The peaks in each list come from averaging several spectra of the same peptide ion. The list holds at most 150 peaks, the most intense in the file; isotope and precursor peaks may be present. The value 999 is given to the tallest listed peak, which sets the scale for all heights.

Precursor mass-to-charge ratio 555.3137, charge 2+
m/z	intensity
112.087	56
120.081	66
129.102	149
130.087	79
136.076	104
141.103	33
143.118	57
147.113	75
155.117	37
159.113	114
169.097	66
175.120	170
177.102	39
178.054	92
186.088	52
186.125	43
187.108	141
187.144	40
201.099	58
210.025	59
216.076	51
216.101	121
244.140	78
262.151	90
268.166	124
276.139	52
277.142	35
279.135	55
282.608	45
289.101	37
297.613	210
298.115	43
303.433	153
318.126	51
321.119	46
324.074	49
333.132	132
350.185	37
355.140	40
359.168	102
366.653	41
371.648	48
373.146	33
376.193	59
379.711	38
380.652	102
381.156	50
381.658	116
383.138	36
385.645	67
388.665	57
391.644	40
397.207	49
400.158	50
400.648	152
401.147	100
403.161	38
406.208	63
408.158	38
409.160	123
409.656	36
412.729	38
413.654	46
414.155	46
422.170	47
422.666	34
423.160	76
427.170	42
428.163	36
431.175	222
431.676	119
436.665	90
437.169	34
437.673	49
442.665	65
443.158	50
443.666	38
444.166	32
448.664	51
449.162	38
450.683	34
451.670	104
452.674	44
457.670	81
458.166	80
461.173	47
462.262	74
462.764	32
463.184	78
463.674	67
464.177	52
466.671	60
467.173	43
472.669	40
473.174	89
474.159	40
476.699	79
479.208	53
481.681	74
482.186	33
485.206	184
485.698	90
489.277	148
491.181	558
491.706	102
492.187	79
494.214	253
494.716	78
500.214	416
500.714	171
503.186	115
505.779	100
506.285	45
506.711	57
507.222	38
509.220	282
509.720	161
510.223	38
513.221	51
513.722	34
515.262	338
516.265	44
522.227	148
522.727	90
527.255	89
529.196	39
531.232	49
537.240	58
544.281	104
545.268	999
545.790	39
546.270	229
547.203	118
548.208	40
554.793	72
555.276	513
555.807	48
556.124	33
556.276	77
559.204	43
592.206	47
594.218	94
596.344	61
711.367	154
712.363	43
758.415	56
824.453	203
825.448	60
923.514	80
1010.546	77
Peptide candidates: {"VSVIDAKSYK": "90%"}
PTMs: none | Molecular formula: C50H84N12O16 | Monoisotopic mass: 1108.6128 Da | Matched intensity: 14% | Bond coverage: 7 of 9 | Protein: Uncharacterized protein YncE (yncE, P76116) | Organism: Escherichia coli
Explained peaks: 129.10 y1-H2O+; 130.09 y1-NH3+; 136.08 imm Y; 147.11 y1+; 159.11 a2+; 169.10 b2-H2O+; 187.11 b2+; 268.17 b3-H2O+; 397.21 y3+; 412.73 y7++; 462.26 y8++; 462.76 y8++ isotope; 505.78 y9++; 506.29 y9++ isotope; 596.34 y5+; 711.37 y6+; 712.36 y6+ isotope; 824.45 y7+; 825.45 y7+ isotope; 923.51 y8+; 1010.55 y9+

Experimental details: Sample species: Escherichia coli. Fragmented using HCD.